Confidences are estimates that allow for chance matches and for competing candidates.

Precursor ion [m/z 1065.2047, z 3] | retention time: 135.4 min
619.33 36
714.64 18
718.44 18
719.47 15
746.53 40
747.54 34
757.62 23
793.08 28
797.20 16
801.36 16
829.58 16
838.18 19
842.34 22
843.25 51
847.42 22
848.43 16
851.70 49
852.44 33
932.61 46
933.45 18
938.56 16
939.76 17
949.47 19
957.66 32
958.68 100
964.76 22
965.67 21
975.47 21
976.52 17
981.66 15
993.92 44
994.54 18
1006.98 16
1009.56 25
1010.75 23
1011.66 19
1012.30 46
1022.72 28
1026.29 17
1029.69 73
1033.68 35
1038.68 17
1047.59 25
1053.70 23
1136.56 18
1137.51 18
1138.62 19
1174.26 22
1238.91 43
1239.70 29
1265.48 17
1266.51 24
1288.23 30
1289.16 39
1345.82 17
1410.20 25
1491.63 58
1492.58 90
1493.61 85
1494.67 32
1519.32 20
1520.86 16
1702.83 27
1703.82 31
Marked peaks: 619.33 [y3] | 714.64 [b12²⁺] | 718.44 [y4] | 746.53 [y10²⁺] | 801.36 [b14²⁺] | 847.42 [y5] | 848.43 [y5 M+1] | 851.70 [b15²⁺] | 938.56 [b7] | 981.66 [a8] | 1009.56 [b8] | 1029.69 [b18²⁺] | 1136.56 [y7] | 1174.26 [b20²⁺] | 1238.91 [b21²⁺] | 1265.48 [y8] | 1288.23 [b22²⁺] | 1491.63 [y10] | 1702.83 [b15] | 1703.82 [b15 M+1]
Best hit: (tmt)-RLAALALASSEN(deam)SSTPEEC(cam)EEVNEK(tmt) - likely, 80%

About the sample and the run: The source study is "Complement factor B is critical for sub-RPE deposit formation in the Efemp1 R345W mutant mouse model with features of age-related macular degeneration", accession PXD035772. Organism: Mus musculus. The digest was prepared with trypsin. Precursors were fragmented using CID; instrument: Orbitrap Fusion Lumos. Expect fragment mass errors of up to 0.5 m/z.